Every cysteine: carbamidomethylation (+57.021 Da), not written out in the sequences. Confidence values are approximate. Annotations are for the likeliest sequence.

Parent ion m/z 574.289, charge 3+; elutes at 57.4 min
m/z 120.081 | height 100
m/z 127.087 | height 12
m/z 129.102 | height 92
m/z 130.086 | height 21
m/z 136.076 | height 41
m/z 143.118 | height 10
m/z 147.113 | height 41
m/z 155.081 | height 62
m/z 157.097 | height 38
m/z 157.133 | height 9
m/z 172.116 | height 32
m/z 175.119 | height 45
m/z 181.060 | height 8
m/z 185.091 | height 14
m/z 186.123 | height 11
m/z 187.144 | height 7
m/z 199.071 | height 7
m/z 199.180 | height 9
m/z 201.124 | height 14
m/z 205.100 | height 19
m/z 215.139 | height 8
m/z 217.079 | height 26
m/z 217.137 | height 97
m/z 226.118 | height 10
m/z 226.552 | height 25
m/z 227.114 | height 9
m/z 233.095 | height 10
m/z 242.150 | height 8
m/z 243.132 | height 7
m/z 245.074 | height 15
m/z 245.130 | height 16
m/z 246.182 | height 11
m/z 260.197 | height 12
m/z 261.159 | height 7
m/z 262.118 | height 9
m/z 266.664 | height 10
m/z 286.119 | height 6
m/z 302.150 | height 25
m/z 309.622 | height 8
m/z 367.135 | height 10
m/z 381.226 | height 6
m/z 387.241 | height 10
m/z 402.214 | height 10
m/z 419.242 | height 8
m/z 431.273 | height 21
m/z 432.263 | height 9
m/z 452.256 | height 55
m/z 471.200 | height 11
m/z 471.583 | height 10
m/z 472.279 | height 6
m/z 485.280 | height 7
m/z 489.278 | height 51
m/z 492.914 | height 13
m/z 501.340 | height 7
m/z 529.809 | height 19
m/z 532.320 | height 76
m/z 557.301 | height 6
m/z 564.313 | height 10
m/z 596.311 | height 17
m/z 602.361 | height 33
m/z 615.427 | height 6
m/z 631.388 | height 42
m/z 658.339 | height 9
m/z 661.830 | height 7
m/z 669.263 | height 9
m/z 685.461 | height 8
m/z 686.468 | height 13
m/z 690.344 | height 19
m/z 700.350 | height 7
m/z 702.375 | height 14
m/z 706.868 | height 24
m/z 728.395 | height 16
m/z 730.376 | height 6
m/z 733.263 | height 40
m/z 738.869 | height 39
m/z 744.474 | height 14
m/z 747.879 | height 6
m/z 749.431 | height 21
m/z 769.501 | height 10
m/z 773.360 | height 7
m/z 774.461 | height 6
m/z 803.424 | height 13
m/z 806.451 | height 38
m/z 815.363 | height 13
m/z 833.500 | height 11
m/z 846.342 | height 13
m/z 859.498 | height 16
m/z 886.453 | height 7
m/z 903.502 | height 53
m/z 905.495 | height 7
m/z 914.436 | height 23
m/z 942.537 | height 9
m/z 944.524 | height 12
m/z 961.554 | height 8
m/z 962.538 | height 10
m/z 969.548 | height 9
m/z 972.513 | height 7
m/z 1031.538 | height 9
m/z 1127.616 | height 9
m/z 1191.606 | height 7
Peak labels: y1 (175.119); y4 (431.273); y5 (532.320); y5(2+) (266.664); y6 (631.388); y7 (744.474); y8 (859.498); y12 (1191.606); y12(2+) (596.311); y13(2+) (661.830); y14(2+) (690.344); y15(2+) (738.869); y15(3+) (492.914); b2 (245.130); y9-64 (942.537); y12-64 (1127.616); y12-64(2+) (564.313); y14-64(2+) (658.339); y15-64(2+) (706.868); a2 (217.137); internal PGMGGA (471.200)
ID: MIPGMGGAM(ox)DLVTGAKR (98%)
Molecular formula: C71H125N21O22S3
Bond coverage: 10 of 16
Protein match: 3-oxoacid CoA-transferase, B subunit (Ferpe_0537, H9UAY2)
Position in protein: 123-139
Organism: Fervidobacterium pennivorans
Precursor neutral mass: 1719.845 Da

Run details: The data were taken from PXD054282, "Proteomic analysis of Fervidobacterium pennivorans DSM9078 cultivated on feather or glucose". Species sampled: Fervidobacterium pennivorans DSM 9078. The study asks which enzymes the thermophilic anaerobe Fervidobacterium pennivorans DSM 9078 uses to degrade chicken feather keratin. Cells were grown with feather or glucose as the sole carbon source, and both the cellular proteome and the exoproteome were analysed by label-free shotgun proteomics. Recorded for this sample: strain: DSM 9078; genome: CP003260. The proteins were cleaved with trypsin. Acquisition was done on Orbitrap Exploris 480.